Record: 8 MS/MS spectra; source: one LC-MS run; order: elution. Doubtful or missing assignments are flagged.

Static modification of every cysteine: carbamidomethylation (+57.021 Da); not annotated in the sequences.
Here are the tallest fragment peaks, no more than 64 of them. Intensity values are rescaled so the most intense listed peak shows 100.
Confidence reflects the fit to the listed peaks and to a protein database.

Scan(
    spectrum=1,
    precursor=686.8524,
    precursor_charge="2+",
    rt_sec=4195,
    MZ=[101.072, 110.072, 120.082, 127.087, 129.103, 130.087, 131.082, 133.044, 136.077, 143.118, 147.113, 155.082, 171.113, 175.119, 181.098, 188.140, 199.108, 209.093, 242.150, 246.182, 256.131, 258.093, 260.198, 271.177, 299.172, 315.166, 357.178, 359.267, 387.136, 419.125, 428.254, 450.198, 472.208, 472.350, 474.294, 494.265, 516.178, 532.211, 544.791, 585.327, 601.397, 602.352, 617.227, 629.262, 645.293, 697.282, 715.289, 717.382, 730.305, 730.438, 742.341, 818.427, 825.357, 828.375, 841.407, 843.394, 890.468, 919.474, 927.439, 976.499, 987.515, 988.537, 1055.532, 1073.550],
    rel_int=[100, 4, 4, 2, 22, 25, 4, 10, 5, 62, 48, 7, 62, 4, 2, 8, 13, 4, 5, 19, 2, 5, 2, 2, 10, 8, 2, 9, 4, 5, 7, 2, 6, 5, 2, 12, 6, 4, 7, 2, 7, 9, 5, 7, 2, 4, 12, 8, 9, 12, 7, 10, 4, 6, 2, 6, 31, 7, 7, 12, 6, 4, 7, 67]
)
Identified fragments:
m/z 147.113: y1
m/z 246.182: y2
m/z 359.267: y3
m/z 474.294: y4
m/z 602.352: y5
m/z 717.382: y6
m/z 818.427: y7
m/z 919.474: y8
m/z 976.499: y9
m/z 1073.550: y10
m/z 171.113: b2
m/z 129.103: y1-H2O
m/z 130.087: y1-NH3
m/z 585.327: y5-NH3
m/z 1055.532: y10-H2O
m/z 143.118: a2
m/z 127.087: internal PG-CO
m/z 155.082: internal PG
m/z 256.131: internal PGT
m/z 357.178: internal QDL
m/z 472.208: internal DQDL
m/z 101.072: immonium Q
Peptide: GLQ[+0.9840]PGTTDQDLVK [0.85]; alternatively GLQPGTTDQDLVK as its M+1 isotope [0.15]
Calculated mass: 1371.6882 Da
Precursor mass error: +1.5 ppm
Matched intensity: 64%
From protein: RNA-binding motif, single-stranded-interacting protein 2 (RBMS2, Q15434)
Neutral mass: 1371.690 Da

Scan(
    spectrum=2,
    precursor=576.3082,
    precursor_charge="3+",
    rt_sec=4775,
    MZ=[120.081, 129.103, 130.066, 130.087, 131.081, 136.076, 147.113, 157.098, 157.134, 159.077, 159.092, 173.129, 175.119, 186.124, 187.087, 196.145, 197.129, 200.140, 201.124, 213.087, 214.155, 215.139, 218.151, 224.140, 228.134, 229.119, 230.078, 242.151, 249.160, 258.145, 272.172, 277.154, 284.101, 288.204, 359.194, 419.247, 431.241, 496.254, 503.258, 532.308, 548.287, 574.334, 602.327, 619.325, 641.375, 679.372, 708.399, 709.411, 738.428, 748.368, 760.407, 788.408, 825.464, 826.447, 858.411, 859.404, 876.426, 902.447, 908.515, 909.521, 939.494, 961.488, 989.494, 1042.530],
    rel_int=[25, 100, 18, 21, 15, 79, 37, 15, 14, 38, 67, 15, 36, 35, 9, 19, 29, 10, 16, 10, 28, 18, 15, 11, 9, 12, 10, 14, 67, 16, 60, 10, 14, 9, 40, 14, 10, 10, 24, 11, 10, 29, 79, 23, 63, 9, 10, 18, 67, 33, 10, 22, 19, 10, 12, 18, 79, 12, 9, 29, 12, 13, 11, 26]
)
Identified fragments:
m/z 175.119: y1
m/z 431.241: y4
m/z 641.375: y6
m/z 738.428: y7
m/z 825.464: y8
m/z 503.258: b5
m/z 602.327: b6
m/z 788.408: b7
m/z 902.447: b8
m/z 574.334: a6
m/z 258.145: internal SAV
m/z 159.092: immonium W
Peptide: RTSSAVWNSPPLQGAR [0.99]
Calculated mass: 1725.8911 Da
Precursor mass error: +6.8 ppm
Matched intensity: 27%
From protein: Inner centromere protein (INCENP, Q9NQS7)
Neutral mass: 1725.903 Da

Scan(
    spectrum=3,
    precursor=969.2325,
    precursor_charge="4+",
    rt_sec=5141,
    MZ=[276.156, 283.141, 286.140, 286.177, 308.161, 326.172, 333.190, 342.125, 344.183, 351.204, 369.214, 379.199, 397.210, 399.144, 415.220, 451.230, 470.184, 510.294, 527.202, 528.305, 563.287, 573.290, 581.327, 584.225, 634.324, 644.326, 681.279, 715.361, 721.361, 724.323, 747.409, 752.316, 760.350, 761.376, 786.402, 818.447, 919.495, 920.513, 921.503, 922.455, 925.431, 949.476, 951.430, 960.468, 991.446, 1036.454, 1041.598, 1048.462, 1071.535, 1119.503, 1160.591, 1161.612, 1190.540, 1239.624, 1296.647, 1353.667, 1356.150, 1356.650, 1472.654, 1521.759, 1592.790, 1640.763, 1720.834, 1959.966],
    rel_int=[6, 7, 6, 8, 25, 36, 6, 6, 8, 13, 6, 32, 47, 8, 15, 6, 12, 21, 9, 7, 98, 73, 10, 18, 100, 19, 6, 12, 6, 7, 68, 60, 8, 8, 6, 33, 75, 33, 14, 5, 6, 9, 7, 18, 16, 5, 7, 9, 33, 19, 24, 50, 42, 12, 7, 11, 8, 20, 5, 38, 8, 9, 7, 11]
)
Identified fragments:
m/z 379.199: y3
m/z 563.287: y5
m/z 634.324: y6
m/z 747.409: y7
m/z 818.447: y8
m/z 919.495: y9
m/z 1161.612: y11
m/z 286.140: internal PST
m/z 286.177: internal ITA
m/z 326.172: internal EIT-H2O
m/z 344.183: internal EIT
m/z 369.214: internal LAPS
m/z 415.220: internal EITA
Peptide: KDLYANTVLSGGTTMYPGIADRMQKEITALAPSTMK as its M+1 isotope [0.30]; alternatively KDLYAN[+0.9840]TVLSGGTTMYPGIADRMQKEITALAPSTMK [0.15]; alternatively KDLYANTVLSGGTTMYPGIADRMQ[+0.9840]KEITALAPSTMK [0.10]; alternatively other [0.45]
Neutral mass: 3872.901 Da (M+1 peak)

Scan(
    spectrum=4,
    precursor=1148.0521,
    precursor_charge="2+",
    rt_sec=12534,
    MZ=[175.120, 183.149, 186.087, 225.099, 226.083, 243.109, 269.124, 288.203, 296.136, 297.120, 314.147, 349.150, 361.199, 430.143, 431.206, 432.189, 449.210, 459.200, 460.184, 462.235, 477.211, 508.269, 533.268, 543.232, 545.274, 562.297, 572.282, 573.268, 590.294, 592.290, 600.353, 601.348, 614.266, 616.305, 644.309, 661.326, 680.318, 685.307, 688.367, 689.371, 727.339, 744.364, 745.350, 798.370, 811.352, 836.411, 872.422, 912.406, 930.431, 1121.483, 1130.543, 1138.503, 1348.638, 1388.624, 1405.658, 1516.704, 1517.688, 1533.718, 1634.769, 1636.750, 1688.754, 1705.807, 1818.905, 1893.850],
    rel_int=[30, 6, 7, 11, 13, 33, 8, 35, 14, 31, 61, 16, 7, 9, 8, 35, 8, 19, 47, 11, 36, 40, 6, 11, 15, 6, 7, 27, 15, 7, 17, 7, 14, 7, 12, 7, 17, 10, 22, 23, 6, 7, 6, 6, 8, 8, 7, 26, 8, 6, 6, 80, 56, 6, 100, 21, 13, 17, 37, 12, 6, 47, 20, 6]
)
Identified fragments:
m/z 175.120: y1
m/z 361.199: y2
m/z 508.269: y3
m/z 680.318: y5
m/z 811.352: y6
m/z 912.406: y7
m/z 1138.503: y9
m/z 1348.638: y11
m/z 1405.658: y12
m/z 1533.718: y13
m/z 1634.769: y14
m/z 1705.807: y15
m/z 1818.905: y16
m/z 243.109: b2
m/z 314.147: b3
m/z 477.211: b4
m/z 590.294: b5
m/z 661.326: b6
m/z 1121.483: y9-NH3
m/z 1388.624: y12-NH3
m/z 1516.704: y13-NH3
m/z 225.099: b2-H2O
m/z 226.083: b2-NH3
m/z 296.136: b3-H2O
m/z 297.120: b3-NH3
m/z 459.200: b4-H2O
m/z 460.184: b4-NH3
m/z 572.282: b5-H2O
m/z 573.268: b5-NH3
m/z 644.309: b6-NH3
m/z 744.364: b7-H2O
m/z 745.350: b7-NH3
m/z 872.422: b8-H2O
m/z 930.431: b9-NH3
m/z 562.297: a5
m/z 186.087: internal NA
m/z 349.150: internal NAY
m/z 462.235: internal NAYI
Peptide: QNAYIATQGPLPETMGDFWR [0.99]
Calculated mass: 2294.0790 Da
Precursor mass error: +4.6 ppm
Matched intensity: 75%
From protein: Receptor-type tyrosine-protein phosphatase F (PTPRF, P10586)
Neutral mass: 2294.090 Da

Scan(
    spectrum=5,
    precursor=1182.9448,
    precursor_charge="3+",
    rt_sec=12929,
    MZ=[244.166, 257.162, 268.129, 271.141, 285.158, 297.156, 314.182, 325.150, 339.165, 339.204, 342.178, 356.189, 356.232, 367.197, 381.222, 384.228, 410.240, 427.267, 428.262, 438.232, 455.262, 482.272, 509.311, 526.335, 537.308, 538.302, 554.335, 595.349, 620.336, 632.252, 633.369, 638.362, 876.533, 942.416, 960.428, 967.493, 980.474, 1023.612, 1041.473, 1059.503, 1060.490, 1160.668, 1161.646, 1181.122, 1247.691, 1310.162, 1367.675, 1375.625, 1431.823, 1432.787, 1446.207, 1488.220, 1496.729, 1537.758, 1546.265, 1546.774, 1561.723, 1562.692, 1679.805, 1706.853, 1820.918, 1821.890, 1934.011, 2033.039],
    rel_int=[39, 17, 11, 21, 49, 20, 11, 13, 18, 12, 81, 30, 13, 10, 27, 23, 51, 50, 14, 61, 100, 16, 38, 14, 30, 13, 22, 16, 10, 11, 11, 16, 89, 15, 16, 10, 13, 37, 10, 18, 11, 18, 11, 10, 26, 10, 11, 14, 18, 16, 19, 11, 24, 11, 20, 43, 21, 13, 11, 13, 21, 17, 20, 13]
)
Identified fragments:
m/z 244.166: y2
m/z 381.222: y3
m/z 482.272: y4
m/z 595.349: y5
m/z 876.533: y8
m/z 1023.612: y9
m/z 1160.668: y10
m/z 1247.691: y11
m/z 1431.823: y13
m/z 1706.853: y15
m/z 1820.918: y16
m/z 1934.011: y17
m/z 967.493: y17++
m/z 2033.039: y18
m/z 1181.122: y21++
m/z 1446.207: y26++
m/z 1496.729: y27++
m/z 1546.265: y28++
m/z 342.178: b4
m/z 455.262: b5
m/z 554.335: b6
m/z 1488.220: y27-NH3++
m/z 1537.758: y28-NH3++
m/z 325.150: b4-NH3
m/z 438.232: b5-NH3
m/z 537.308: b6-NH3
m/z 638.362: b7-NH3
m/z 314.182: a4
m/z 427.267: a5
m/z 526.335: a6
m/z 271.141: internal VGN
m/z 285.158: internal GNI
m/z 633.369: internal PALLTH
m/z 1546.774: y28++ iso1
Peptide: AVGNIVTGTDEQTQVVLNCDALSHFPALLTHPK as its M+1 isotope [0.75]; alternatively AVGNIVTGTDEQ[+0.9840]TQVVLNCDALSHFPALLTHPK [0.10]
From protein: Importin subunit alpha-3 (KPNA4, O00629)
Neutral mass: 3545.813 Da (M+1 peak)

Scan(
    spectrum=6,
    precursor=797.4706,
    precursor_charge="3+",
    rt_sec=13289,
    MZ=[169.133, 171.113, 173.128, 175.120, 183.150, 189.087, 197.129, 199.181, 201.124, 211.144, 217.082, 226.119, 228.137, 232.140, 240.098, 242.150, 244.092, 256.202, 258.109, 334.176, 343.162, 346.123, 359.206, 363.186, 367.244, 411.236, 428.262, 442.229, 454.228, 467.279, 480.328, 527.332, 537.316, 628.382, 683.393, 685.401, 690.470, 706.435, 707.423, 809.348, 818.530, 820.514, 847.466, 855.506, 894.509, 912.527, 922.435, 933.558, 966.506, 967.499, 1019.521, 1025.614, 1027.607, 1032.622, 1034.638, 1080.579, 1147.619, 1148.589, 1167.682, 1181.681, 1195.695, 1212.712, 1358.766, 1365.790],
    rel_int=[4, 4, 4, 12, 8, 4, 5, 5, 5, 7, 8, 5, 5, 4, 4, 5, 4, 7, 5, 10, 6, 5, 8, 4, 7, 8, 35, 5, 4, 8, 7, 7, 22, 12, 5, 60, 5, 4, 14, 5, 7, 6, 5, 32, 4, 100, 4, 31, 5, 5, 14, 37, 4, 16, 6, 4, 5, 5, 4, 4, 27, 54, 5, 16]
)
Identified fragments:
m/z 175.120: y1
m/z 232.140: y2
m/z 428.262: y4
m/z 527.332: y5
m/z 628.382: y6
m/z 685.401: y7
m/z 855.506: y9
m/z 912.527: y10
m/z 1025.614: y11
m/z 1358.766: y13
m/z 211.144: b2
m/z 367.244: b3
m/z 480.328: b4
m/z 690.470: b6
m/z 818.530: b7
m/z 933.558: b8
m/z 467.279: b8++
m/z 1032.622: b9
m/z 1195.695: b10
m/z 1365.790: b11
m/z 683.393: b11++
m/z 411.236: y4-NH3
m/z 894.509: y10-H2O
m/z 183.150: a2
m/z 169.133: internal VP-CO
m/z 171.113: internal IG
m/z 173.128: internal TV-CO
m/z 197.129: internal VP
m/z 201.124: internal TV
m/z 242.150: internal LQ
m/z 244.092: internal QD
m/z 334.176: internal YK[+42.0106]
m/z 343.162: internal QDV
m/z 454.228: internal PLQD
Peptide: PLRLPLQDVYK[+42.0106]IGGIGTVPVGR [0.99]
Calculated mass: 2389.3846 Da
Precursor mass error: +2.3 ppm
Matched intensity: 69%
Neutral mass: 2389.390 Da

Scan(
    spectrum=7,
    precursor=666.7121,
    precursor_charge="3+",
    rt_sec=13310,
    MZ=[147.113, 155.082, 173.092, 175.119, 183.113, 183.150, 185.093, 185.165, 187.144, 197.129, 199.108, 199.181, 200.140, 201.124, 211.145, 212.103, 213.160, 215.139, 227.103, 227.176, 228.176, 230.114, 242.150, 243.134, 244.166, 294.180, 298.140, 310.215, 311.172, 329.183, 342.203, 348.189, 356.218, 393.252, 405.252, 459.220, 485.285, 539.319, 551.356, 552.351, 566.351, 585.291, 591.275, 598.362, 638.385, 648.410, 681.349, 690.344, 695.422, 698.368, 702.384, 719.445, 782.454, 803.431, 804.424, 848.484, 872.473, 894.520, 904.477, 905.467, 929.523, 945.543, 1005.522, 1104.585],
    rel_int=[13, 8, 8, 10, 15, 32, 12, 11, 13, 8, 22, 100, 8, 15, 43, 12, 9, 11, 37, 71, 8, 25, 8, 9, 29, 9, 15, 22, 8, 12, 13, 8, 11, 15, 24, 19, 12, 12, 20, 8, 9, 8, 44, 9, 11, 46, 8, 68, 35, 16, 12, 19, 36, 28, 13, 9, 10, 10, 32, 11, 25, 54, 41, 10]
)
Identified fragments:
m/z 147.113: y1
m/z 244.166: y2
m/z 551.356: y5
m/z 648.410: y6
m/z 719.445: y7
m/z 848.484: y8
m/z 945.543: y9
m/z 227.176: b2
m/z 342.203: b3
m/z 698.368: b6
m/z 681.349: b6-NH3
m/z 199.181: a2
m/z 298.140: internal PEA
m/z 356.218: internal IQ[+0.9840]I
m/z 405.252: internal PPPI
Peptide: LLDLENIQ[+0.9840]IPEAPPPIPK [0.85]; alternatively LLDLEN[+0.9840]IQIPEAPPPIPK [0.10]
Calculated mass: 1997.1085 Da
Precursor mass error: +3.0 ppm
Matched intensity: 34%
From protein: Engulfment and cell motility protein 2 (ELMO2, Q96JJ3)
Neutral mass: 1997.114 Da

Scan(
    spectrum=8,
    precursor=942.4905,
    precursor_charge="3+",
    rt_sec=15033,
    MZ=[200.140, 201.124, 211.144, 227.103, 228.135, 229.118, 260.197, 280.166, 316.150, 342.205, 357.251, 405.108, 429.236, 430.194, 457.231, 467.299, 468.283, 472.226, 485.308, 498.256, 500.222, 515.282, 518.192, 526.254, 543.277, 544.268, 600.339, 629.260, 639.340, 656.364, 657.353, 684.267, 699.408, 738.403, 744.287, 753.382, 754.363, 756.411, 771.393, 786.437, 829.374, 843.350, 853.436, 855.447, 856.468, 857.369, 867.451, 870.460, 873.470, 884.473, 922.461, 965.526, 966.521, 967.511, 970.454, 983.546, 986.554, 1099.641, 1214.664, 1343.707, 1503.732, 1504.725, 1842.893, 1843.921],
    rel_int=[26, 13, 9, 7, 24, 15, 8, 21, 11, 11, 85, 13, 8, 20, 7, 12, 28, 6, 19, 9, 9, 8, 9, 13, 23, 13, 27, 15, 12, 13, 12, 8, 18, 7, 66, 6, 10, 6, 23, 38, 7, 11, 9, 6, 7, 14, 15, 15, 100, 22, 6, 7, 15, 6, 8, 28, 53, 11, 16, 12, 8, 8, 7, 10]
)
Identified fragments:
m/z 260.197: y2
m/z 357.251: y3
m/z 485.308: y4
m/z 600.339: y5
m/z 699.408: y6
m/z 786.437: y7
m/z 873.470: y8
m/z 986.554: y9
m/z 1099.641: y10
m/z 1214.664: y11
m/z 1343.707: y12
m/z 1503.732: y13
m/z 467.299: y4-H2O
m/z 468.283: y4-NH3
m/z 316.150: internal LSD
m/z 342.205: internal DLI
m/z 405.108: internal CED
m/z 429.236: internal LSDL
m/z 430.194: internal SVDQ
m/z 457.231: internal DLID
m/z 518.192: internal LCED
m/z 1504.725: y13 iso1
Peptide: [+42.0106]-NLSDLIDLVPSLCEDLLSSVDQPLK [0.99]
Calculated mass: 2824.4416 Da
Precursor mass error: +2.9 ppm
Matched intensity: 48%
From protein: F-actin-capping protein subunit beta (CAPZB, P47756)
Neutral mass: 2824.450 Da

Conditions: Material from Homo sapiens was analysed. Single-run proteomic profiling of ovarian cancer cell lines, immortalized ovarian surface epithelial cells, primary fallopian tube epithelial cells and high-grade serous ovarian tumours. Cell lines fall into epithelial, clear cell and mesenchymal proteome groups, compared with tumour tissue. Sample conditions: material: cell line; strain: CAOV3. Proteins were digested with trypsin. These are HCD spectra.